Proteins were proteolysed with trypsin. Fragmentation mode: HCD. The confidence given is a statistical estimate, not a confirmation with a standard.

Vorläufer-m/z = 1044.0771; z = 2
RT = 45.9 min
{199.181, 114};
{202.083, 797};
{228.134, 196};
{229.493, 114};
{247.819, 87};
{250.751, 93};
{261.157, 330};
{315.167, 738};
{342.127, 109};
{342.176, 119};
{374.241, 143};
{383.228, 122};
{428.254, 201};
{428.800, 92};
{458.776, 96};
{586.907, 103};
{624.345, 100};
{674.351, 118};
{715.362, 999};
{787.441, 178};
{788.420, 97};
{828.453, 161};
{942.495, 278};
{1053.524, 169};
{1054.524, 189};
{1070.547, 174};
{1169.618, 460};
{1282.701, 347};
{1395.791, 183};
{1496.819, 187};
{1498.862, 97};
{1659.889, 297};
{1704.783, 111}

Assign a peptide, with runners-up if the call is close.
SNLIYTLLVQNLPDEINK
How sure: firm, 99%

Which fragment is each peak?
[(202.08, "b2"), (228.13, "internal NL"), (261.16, "y2"), (315.17, "b3"), (342.18, "internal VQN"), (374.24, "y3"), (428.25, "b4"), (674.35, "b6-H2O"), (715.36, "y6"), (787.44, "b7-H2O"), (788.42, "b7-NH3"), (828.45, "y7"), (942.50, "y8"), (1053.52, "y9-NH3"), (1054.52, "y9-NH3 13C"), (1070.55, "y9"), (1169.62, "y10"), (1282.70, "y11"), (1395.79, "y12"), (1496.82, "y13"), (1659.89, "y14")]

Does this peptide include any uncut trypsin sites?
No.

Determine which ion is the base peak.
You are looking at y6 at m/z 715.362, which corresponds to the last 6 residues (PDEINK), charge 1+.

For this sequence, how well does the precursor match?
The m/z calculates to 1044.0728, so the error is +4.1 ppm.